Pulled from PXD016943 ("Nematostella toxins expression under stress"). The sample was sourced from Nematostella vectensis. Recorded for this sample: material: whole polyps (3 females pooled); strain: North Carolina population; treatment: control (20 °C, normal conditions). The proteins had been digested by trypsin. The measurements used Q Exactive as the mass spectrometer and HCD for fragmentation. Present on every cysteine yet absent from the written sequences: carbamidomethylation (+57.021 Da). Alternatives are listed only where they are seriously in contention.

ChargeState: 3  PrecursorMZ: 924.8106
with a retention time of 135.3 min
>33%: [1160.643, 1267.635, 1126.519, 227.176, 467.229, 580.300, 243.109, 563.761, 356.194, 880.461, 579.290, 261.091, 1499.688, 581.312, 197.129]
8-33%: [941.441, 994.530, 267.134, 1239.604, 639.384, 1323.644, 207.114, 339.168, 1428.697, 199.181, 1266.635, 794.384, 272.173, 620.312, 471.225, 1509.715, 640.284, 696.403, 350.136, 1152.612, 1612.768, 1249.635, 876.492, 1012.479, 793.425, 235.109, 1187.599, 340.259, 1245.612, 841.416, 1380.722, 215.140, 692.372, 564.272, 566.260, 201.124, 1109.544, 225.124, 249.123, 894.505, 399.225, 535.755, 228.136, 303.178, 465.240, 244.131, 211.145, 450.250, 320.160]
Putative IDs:
  HVDDVDLFAGGIMEIPVKGGSLGPTFT (confidence 0.90)
Elemental formula: C125H194N30O39S
Precursor error: +9.4 ppm
Intensity explained: 29%
Cleavages seen: 10 of 26
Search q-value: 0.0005
Species: Nematostella vectensis
Termini: one end was not made by the enzyme
Order not shown by the fragments: H1-V5, D6-L7, M13-E14, P16-G23, P24-T25, F26-T27
Assigned peaks:
ion	m/z
int(GGI)	228.14
y2-H2O+	249.12
y2+	267.13
y4+	465.24
b8++	471.23
b11++	563.76
b5+	566.26
b12++	620.31
b7+	794.38
b8+	941.44
b9+	1012.48
b11+	1126.52
y12+	1160.64
b12+	1239.60
b14+	1499.69
b15+	1612.77